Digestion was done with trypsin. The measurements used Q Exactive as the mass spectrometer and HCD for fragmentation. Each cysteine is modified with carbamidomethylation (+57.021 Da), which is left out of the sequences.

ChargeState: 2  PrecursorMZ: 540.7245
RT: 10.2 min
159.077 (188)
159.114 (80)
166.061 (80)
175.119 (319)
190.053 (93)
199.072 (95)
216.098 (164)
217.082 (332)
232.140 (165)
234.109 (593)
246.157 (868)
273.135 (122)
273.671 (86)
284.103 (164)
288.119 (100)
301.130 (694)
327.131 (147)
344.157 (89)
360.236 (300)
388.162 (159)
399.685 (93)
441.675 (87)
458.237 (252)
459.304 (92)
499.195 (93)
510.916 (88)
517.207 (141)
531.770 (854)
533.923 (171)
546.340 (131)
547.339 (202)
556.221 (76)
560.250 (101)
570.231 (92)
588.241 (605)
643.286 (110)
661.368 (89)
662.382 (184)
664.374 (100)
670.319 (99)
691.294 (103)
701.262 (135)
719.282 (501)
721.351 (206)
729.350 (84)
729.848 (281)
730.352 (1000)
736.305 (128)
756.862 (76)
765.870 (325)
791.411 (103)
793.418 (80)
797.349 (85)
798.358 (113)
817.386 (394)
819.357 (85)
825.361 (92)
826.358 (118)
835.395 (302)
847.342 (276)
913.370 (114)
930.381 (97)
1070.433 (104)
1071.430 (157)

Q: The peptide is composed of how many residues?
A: It has 9 residues.

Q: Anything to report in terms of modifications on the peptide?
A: No, none.

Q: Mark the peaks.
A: y2 (234.109) | b2 (301.130) | b3 (388.162) | b4 (517.207) | b5 (588.241) | b6 (719.282) | b7 (847.342) | y2-H2O (216.098) | y2-NH3 (217.082) | y3-H2O (344.157) | b4-H2O (499.195) | b5-H2O (570.231) | b8-H2O (930.381) | a2 (273.135) | a5 (560.250) | internal SEA (288.119)

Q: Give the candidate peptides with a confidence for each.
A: YHSEAMQTN
P(correct): 0.99
Also possible: -